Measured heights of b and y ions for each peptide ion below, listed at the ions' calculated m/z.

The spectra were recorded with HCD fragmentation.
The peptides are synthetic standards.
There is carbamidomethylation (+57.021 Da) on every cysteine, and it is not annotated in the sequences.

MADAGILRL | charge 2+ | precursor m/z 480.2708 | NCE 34
132.102;16 <y1>
203.085;17 <b2>
288.203;6 <y2>
318.112;18 <b3>
401.287;12 <y3>
514.371;7 <y4>
571.393;44 <y5>
642.430;40 <y6>
757.457;100 <y7>

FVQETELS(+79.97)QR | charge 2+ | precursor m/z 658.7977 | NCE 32
175.119;56 <y1>
247.144;100 <b2>
303.178;55 <y2>
375.203;60 <b3>
470.176;32 <y3>
504.245;24 <b4>
583.260;17 <y4>
813.350;52 <y6>
942.393;37 <y7>
1070.451;19 <y8>

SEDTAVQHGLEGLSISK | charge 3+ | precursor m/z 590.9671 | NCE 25
217.082;25 <b2>
234.145;2 <y2>
332.109;6 <b3>
433.157;3 <b4>
434.261;1 <y4>
504.194;2 <b5>
520.790;3 <y10^2+>
584.820;3 <y11^2+>
604.366;3 <y6>
634.354;12 <y12^2+>
669.872;17 <y13^2+>
720.396;22 <y14^2+>
733.409;3 <y7>
777.910;100 <y15^2+>
842.431;4 <y16^2+>
903.515;4 <y9>
1040.573;3 <y10>

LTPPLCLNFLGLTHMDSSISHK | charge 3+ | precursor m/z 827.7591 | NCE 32
147.113;78 <y1>
215.139;56 <b2>
284.172;44 <y2>
371.204;44 <y3>
521.243;72 <y9^2+>
571.320;11 <y5>
571.767;33 <y10^2+>
656.819;28 <y12^2+>
658.352;44 <y6>
682.359;50 <b6>
713.361;11 <y13^2+>
773.379;72 <y7>
843.917;22 <y15^2+>
900.459;17 <y16^2+>
904.419;100 <y8>
980.474;50 <y17^2+>
1037.016;17 <y18^2+>
1041.478;44 <y9>
1085.543;39 <y19^2+>
1134.069;83 <y20^2+>
1142.526;50 <y10>
1226.660;33 <b11>
1312.631;56 <y12>

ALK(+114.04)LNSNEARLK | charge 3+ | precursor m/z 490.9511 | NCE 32
147.113;34 <y1>
185.128;24 <b2>
409.230;12 <y7^2+>
416.298;42 <y3>
427.266;27 <b3>
466.251;17 <y8^2+>
487.335;42 <y4>
522.793;53 <y9^2+>
616.378;30 <y5>
643.862;100 <y10^2+>
700.404;15 <y11^2+>
730.421;26 <y6>
817.453;34 <y7>
931.496;52 <y8>
1044.580;34 <y9>

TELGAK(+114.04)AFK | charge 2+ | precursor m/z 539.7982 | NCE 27
147.113;8 <y1>
231.098;85 <b2>
294.181;6 <y2>
344.182;9 <b3>
365.218;7 <y3>
401.203;2 <b4>
424.753;32 <y7^2+>
472.240;2 <b5>
489.274;3 <y8^2+>
607.356;9 <y4>
678.393;11 <y5>
714.378;2 <b6>
735.415;76 <y6>
785.415;3 <b7>
848.499;100 <y7>
932.484;4 <b8>
977.541;3 <y8>

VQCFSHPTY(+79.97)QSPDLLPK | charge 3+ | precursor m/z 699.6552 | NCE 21
228.134;38 <b2>
244.166;10 <y2>
341.710;1 <y6^2+>
385.226;1 <y7^2+>
388.165;7 <b3>
470.334;2 <y4>
600.731;1 <b9^2+>
664.760;3 <b10^2+>
669.821;10 <y11^2+>
682.413;5 <y6>
708.276;5 <b11^2+>
738.350;3 <y12^2+>
759.324;3 <b6>
769.445;4 <y7>
781.866;6 <y13^2+>
814.316;3 <b13^2+>
855.400;13 <y14^2+>
870.858;2 <b14^2+>
927.400;13 <b15^2+>
935.416;100 <y15^2+>
999.445;1 <y16^2+>